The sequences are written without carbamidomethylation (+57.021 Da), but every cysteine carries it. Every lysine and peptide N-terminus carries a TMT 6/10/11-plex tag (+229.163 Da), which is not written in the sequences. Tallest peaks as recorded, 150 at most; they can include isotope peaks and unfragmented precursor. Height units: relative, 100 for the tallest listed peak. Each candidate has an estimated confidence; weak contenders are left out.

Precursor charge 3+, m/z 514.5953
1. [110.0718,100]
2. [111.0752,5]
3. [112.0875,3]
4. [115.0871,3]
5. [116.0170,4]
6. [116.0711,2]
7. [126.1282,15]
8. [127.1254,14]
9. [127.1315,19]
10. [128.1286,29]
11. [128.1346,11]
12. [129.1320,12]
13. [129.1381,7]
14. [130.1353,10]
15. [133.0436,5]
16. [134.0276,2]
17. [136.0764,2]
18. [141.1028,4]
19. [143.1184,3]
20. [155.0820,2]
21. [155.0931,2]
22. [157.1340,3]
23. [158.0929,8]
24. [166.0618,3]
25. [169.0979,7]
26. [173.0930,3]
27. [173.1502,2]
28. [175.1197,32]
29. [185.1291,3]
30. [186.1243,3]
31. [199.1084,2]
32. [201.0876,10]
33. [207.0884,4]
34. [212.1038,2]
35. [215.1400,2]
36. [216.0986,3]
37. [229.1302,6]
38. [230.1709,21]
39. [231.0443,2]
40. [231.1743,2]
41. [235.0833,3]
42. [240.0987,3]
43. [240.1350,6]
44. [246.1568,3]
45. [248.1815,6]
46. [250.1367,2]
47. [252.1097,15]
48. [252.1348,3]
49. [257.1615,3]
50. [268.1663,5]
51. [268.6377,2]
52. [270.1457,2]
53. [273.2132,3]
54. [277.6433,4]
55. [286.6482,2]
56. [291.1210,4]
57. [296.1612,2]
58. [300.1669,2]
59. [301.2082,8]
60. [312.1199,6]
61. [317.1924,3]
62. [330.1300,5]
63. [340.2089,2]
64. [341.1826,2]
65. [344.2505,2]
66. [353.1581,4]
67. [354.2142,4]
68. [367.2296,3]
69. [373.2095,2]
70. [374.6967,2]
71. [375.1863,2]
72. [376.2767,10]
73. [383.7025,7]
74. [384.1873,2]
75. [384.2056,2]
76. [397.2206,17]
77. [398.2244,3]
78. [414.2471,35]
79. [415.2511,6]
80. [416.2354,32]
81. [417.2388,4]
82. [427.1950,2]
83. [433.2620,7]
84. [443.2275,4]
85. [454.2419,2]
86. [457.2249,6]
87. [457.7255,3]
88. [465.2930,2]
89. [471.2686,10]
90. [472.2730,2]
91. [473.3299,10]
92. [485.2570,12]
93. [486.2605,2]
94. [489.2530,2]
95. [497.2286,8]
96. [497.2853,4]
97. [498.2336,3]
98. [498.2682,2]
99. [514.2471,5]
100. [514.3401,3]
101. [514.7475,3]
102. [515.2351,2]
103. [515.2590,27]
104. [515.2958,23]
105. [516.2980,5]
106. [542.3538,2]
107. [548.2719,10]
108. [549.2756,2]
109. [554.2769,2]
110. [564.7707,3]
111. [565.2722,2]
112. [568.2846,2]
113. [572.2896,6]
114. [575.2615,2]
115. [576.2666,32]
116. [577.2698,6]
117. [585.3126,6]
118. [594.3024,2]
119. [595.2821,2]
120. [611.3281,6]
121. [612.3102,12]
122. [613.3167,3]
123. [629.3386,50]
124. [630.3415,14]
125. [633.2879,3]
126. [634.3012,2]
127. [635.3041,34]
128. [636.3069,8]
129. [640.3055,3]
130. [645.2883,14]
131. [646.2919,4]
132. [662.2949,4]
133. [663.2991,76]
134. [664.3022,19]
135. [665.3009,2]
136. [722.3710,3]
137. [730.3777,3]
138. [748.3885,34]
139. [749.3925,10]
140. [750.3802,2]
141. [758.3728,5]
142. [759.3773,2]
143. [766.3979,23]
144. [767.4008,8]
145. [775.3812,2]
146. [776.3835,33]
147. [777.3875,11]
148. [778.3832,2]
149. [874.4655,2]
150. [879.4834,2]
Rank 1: AN[Deamidated]CSIHNTPAAR, probability 99%
Molecular formula: C60[13C]4H105N20[15N]O21S; Theoretical neutral mass: 1540.7619 Da; Precursor mass error: +1.4 ppm; Matched intensity: 75%; Backbone bonds with an ion: 10 of 11; From protein: Proprotein convertase subtilisin/kexin type 9 (Pcsk9, Q80W65); Position in protein: 535-546; Observed mass: 1540.764 Da; Order not shown by the fragments: N7-T8
Annotation:
mz,ion
110.0718,immonium H
111.0752,immonium H M+1
112.0875,immonium R-NH3
126.1282,reporter ion
127.1254,reporter ion
127.1315,reporter ion
128.1286,reporter ion
128.1346,reporter ion
129.1320,reporter ion
129.1381,reporter ion
130.1353,reporter ion
133.0436,immonium C(cam)
141.1028,internal PA-CO
158.0929,y1-NH3
169.0979,internal PA
175.1197,y1
199.1084,internal TP
216.0986,internal NT
229.1302,y2-NH3
230.1709,whole tag
231.1743,whole tag M+1
240.1350,internal PAA
246.1568,y2
252.1097,internal HN
252.1348,internal TPA-H2O
270.1457,internal TPA
273.2132,a1
300.1669,y3-NH3
301.2082,b1
317.1924,y3
341.1826,internal TPAA
353.1581,internal HNT
374.6967,y7-H2O(2+)
375.1863,y7-NH3(2+)
383.7025,y7(2+)
384.1873,internal NTPA
384.2056,y7(2+) M+1
397.2206,y4-NH3
398.2244,y4-NH3 M+1
414.2471,y4
415.2511,y4 M+1
416.2354,b2
417.2388,b2 M+1
457.2249,b6(2+)
457.7255,b6(2+) M+1
497.2853,y5-H2O
498.2682,y5-NH3
548.2719,a3
549.2756,a3 M+1
564.7707,b8(2+)
565.2722,b8(2+) M+1
576.2666,b3
577.2698,b3 M+1
611.3281,y6-H2O
612.3102,y6-NH3
613.3167,y6-NH3 M+1
629.3386,y6
630.3415,y6 M+1
635.3041,a4
636.3069,a4 M+1
640.3055,b10-NH3(2+)
645.2883,b4-H2O
646.2919,b4-H2O M+1
663.2991,b4
664.3022,b4 M+1
665.3009,b4 M+2
748.3885,y7-H2O
749.3925,y7-H2O M+1
758.3728,b5-H2O
759.3773,b5-H2O M+1
766.3979,y7
767.4008,y7 M+1
776.3835,b5
777.3875,b5 M+1
778.3832,b5 M+2
879.4834,y8

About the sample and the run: Organism: Mus musculus. Sample details: strain: C57BL/6J; material: pancreatic islets.